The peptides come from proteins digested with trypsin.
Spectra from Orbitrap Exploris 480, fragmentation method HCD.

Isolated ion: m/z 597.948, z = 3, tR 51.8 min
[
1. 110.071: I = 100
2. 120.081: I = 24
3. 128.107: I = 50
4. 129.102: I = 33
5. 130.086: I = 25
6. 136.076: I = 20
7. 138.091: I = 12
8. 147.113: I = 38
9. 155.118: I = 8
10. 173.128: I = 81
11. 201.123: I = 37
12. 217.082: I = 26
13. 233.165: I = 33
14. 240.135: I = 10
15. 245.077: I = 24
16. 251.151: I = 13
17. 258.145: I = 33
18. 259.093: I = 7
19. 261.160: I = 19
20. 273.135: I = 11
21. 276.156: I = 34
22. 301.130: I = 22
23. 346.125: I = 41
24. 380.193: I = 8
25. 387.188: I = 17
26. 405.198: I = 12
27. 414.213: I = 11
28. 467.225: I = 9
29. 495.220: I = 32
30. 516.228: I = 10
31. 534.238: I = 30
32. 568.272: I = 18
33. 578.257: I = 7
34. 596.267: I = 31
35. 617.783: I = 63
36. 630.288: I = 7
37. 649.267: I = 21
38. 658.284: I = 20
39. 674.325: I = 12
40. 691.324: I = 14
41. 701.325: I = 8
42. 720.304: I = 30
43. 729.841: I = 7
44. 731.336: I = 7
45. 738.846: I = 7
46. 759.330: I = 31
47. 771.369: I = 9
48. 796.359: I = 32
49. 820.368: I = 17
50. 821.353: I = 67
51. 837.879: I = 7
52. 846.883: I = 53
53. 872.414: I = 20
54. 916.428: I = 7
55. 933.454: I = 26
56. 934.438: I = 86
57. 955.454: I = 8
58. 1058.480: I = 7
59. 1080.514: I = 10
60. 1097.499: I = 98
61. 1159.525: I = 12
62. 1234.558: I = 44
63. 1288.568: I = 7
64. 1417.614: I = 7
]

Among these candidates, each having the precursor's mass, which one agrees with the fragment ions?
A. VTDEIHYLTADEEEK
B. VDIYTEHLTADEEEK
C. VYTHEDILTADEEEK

A, i.e. VTDEIHYLTADEEEK. Matching b and y ions: 16 for A, 9 for B and 10 for C.

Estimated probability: 99%
Peak labels:
y1 147.11
y2 276.16
y3 405.20
y4 534.24
y5 649.27
y6 720.30
y7 821.35
y8 934.44
y9 1097.50
y10 1234.56
y10++ 617.78
y11++ 674.33
y12++ 738.85
y13++ 796.36
y14++ 846.88
b2 201.12
y1-H2O 129.10
y1-NH3 130.09
y2-H2O 258.15
y3-H2O 387.19
y4-H2O 516.23
y8-H2O 916.43
y12-H2O++ 729.84
y14-H2O++ 837.88
a2 173.13
int TD 217.08
int DE 245.08
int IH 251.15
int EE 259.09
int HY-CO 273.14
int HY 301.13
int TDE 346.13
int EIH 380.19
int IHY 414.21
int DEIH 495.22
imm H 110.07
imm Y 136.08